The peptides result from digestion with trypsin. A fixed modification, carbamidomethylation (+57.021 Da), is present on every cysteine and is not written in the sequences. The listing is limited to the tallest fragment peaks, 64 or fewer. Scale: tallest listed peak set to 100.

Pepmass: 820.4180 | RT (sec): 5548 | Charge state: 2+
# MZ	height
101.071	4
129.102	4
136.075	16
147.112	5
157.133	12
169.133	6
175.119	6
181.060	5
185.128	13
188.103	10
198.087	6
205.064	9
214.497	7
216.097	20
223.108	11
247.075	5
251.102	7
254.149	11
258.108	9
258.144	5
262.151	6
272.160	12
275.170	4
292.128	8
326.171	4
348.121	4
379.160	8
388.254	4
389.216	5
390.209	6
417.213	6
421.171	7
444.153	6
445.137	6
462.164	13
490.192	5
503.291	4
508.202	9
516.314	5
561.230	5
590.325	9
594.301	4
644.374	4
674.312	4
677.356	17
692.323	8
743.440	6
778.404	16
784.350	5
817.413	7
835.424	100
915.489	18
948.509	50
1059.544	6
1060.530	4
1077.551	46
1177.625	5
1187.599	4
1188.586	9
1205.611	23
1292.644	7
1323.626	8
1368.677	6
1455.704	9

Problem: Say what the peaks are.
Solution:
175.12	y1 +R
262.15	y2 +S
390.21	y3 +Q
590.33	y5 +TV
677.36	y6 +S
778.40	y7 +T
835.42	y8 +G
948.51	y9 +I
1077.55	y10 +E
1205.61	y11 +Q
1368.68	y12 +Y
1455.70	y13 +S
185.13	b2 +AI
272.16	b3 +S
692.32	b6 +YQE
817.41	y8-18
1059.54	y10-18
1060.53	y10-17
1187.60	y11-18
1188.59	y11-17
594.30	y11-18^2
254.15	b3-18
417.21	b4-18
674.31	b6-18
157.13	a2
188.10	int QS-28
198.09	int QS-18
216.10	int QS
223.11	int SY-28
251.10	int SY
258.11	int QE
292.13	int YQ
379.16	int SYQ
421.17	int YQE
508.20	int SYQE
101.07	immonium Q
136.08	immonium Y

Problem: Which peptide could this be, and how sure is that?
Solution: AISYQEIGTSTVQSR (0.99)

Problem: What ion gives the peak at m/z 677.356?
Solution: The signal at m/z 677.356 corresponds to y6, namely the last 6 residues (STVQSR), charge 1+.

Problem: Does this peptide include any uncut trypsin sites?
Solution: No missed cleavages.